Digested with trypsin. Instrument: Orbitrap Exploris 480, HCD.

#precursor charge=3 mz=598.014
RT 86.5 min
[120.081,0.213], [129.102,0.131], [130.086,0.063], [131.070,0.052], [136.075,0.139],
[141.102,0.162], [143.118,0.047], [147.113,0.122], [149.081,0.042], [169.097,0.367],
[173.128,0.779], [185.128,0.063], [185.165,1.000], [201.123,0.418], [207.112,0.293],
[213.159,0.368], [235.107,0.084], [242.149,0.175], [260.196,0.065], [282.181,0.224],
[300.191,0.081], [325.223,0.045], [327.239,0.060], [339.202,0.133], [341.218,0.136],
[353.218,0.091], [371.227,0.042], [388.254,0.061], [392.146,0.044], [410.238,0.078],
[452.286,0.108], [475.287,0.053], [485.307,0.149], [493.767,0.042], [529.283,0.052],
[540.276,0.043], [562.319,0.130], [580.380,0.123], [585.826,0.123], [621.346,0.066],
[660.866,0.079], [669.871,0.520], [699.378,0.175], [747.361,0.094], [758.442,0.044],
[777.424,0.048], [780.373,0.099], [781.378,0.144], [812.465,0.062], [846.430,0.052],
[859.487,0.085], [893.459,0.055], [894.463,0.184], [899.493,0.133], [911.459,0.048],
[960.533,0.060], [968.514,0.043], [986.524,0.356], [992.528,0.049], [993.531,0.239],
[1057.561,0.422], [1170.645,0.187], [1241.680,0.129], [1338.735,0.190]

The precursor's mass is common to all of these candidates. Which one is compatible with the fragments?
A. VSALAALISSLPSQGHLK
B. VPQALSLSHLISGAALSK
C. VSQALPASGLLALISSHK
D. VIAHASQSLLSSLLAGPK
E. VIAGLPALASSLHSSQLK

E

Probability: 99%
Assigned peaks: 147.113 (y1 +K); 260.196 (y2 +L); 388.254 (y3 +Q); 475.287 (y4 +S); 562.319 (y5 +S); 699.378 (y6 +H); 812.465 (y7 +L); 899.493 (y8 +S); 986.524 (y9 +S); 493.767 (y9(2+)); 1057.561 (y10 +A); 529.283 (y10(2+)); 1170.645 (y11 +L); 585.826 (y11(2+)); 1241.680 (y12 +A); 621.346 (y12(2+)); 1338.735 (y13 +P); 669.871 (y13(2+)); 213.159 (b2 +VI); 341.218 (b4 +AG); 129.102 (y1-18); 130.086 (y1-17); 371.227 (y3-17); 968.514 (y9-18); 660.866 (y13-18(2+)); 185.165 (a2); 141.102 (internal PA-28); 169.097 (internal PA); 173.128 (internal SL-28); 185.128 (internal IA); 201.123 (internal SL); 242.149 (internal QL); 282.181 (internal LPA); 339.202 (internal AGLP); 353.218 (internal PALA)